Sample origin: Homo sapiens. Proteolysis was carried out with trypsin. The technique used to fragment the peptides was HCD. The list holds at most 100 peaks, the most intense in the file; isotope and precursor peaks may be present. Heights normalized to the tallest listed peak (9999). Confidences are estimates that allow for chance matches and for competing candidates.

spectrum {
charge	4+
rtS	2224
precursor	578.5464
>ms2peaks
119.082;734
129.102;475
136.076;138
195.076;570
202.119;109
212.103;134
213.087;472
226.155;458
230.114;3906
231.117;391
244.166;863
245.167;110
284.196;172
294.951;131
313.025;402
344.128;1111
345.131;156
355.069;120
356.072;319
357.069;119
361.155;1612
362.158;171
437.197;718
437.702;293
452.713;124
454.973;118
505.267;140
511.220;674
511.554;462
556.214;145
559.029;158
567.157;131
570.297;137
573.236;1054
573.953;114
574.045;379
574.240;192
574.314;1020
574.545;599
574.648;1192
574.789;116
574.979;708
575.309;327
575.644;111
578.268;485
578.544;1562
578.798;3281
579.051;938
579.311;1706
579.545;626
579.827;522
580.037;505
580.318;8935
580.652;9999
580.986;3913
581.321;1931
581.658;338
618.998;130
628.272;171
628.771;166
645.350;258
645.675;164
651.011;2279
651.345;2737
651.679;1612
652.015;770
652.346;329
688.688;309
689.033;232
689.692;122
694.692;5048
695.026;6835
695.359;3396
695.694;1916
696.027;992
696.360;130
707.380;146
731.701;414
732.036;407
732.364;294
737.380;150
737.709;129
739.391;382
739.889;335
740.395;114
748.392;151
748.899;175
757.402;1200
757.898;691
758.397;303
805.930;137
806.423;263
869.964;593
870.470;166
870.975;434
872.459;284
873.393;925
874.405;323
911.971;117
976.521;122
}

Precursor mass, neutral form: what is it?
First m/z − 1.00728, then × 4: 2310.156 Da.

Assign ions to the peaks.
244.166,y2
872.459,y7
505.267,y8 2+
757.402,y12 2+
869.964,y14 2+
580.318,y14 3+
651.011,y16 3+
694.692,y17 3+
737.380,y18 3+
230.114,b2
361.155,b3
573.236,b5
129.102,y1-H2O
226.155,y2-H2O
707.380,y6-H2O
748.392,y12-H2O 2+
212.103,b2-H2O
213.087,b2-NH3
344.128,b3-NH3
556.214,b5-NH3
202.119,a2
574.045,parent-H2O 4+
578.544,parent 4+
231.117,b2 isotope
245.167,y2 isotope
345.131,b3-NH3 isotope
362.158,b3 isotope
574.240,b5 isotope
578.798,parent 4+ isotope
579.051,parent 4+ 2nd isotope
580.652,y14 3+ isotope
580.986,y14 3+ 2nd isotope
581.321,y14 3+ 3rd isotope
651.345,y16 3+ isotope
651.679,y16 3+ 2nd isotope
652.015,y16 3+ 3rd isotope
695.026,y17 3+ isotope
695.359,y17 3+ 2nd isotope
695.694,y17 3+ 3rd isotope
737.709,y18 3+ isotope
748.899,y12-H2O 2+ isotope
757.898,y12 2+ isotope
758.397,y12 2+ 2nd isotope
870.470,y14 2+ isotope

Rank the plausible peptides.
TQMPDPKTFKQHFESKHPK (confidence 0.99)

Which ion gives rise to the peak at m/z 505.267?
The signal at m/z 505.267 corresponds to y8 2+, namely the last 8 residues (HFESKHPK), charge 2+.

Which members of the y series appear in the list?
y2, y7, y8, y12, y14, y16, y17 and y18.

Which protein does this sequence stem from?
Zinc finger protein 706 (ZNF706, Q9Y5V0), residues 46 to 64.

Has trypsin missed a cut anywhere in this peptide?
Missed cleavage count: 3; located after K7, K10 and K16.